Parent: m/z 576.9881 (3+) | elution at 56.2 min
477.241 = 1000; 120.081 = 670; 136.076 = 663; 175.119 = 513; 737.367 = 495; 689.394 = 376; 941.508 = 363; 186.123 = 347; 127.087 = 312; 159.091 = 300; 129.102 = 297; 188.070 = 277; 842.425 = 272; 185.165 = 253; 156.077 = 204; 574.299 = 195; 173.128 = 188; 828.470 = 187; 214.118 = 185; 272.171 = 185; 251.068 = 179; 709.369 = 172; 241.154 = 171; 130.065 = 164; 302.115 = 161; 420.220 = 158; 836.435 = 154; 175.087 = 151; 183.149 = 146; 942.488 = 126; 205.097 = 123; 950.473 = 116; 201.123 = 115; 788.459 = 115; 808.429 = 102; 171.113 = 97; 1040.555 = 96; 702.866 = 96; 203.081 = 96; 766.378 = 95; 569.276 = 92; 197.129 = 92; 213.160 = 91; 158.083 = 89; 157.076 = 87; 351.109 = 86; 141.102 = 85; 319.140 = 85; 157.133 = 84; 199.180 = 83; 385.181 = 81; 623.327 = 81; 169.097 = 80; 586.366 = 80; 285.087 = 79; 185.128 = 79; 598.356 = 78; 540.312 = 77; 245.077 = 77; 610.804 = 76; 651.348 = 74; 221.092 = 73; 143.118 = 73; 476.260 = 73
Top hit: LGKGEIDEVVLVGGSTR
Estimated confidence: 99%
Calculated mass: 1727.9418 Da; Mass error: +0.4 ppm; Share of listed intensity explained: 27%; Cleavages seen: 9 of 16; Precursor neutral mass: 1727.942 Da; Residues whose order the peaks leave open: K3-I6, D7-E8, L11-V12, G14-T16
Peak assignments:
141.102: b3-H2O++
143.118: a2
171.113: b2
175.119: y1
214.118: int(VGG)
420.220: y4
477.241: y5
598.356: b6
689.394: y7
788.459: y8
808.429: y16++
842.425: b8
1040.555: b10

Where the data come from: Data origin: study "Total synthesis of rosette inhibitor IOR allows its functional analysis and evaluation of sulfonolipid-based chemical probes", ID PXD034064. Protein digestion was performed with trypsin.